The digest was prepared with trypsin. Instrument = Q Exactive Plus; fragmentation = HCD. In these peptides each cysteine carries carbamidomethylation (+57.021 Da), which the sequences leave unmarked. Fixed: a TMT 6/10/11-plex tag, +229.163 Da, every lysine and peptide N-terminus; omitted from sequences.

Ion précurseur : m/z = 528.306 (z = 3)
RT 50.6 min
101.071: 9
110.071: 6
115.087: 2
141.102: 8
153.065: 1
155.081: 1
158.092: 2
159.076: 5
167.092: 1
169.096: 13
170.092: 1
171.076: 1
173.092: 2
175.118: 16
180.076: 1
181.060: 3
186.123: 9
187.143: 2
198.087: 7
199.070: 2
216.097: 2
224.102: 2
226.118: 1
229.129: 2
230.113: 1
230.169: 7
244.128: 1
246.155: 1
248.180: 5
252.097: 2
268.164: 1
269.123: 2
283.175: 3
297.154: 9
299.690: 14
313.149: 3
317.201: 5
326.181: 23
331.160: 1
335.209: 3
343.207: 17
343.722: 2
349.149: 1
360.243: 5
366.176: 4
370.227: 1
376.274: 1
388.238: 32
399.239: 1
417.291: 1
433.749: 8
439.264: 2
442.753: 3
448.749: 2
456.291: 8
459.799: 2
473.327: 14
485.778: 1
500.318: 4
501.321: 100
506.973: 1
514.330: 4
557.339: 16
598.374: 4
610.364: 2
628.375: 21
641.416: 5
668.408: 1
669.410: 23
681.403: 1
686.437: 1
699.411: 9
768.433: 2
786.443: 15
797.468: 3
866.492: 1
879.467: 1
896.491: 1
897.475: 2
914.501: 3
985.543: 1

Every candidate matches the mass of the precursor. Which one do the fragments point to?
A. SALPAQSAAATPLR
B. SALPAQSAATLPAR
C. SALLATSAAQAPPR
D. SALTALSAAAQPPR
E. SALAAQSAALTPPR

The answer is SALPAQSAATLPAR, option B. Matches (b and y ions) = 13 for A, 16 for B, 4 for C, 4 for D and 4 for E.

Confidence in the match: confident, 99%
Fragment assignments:
imm(Q)	101.07
int. PA-CO	141.10
int. AT-H2O	155.08
y1-NH3	158.09
int. SA	159.08
int. PA	169.10
int. AT	173.09
y1	175.12
int. QS-H2O	198.09
int. QS	216.10
int. AAT-H2O	226.12
y2-NH3	229.13
int. SAA	230.11
cleaved tag	230.17
int. AAT	244.13
y2	246.16
int. PAQ	297.15
b1	317.20
y3-NH3	326.18
int. SAAT	331.16
y3	343.21
a2	360.24
b2-H2O	370.23
b2	388.24
y4-NH3	439.26
y9-H2O(2+)	448.75
y4	456.29
a3	473.33
b3	501.32
y5	557.34
b4	598.37
y6-H2O	610.36
y6	628.38
a5	641.42
b5	669.41
y7-H2O	681.40
y7	699.41
y8-H2O	768.43
y8	786.44
b6	797.47
b7-H2O	866.49
y9-H2O	896.49
y9-NH3	897.48
y9	914.50
y10	985.54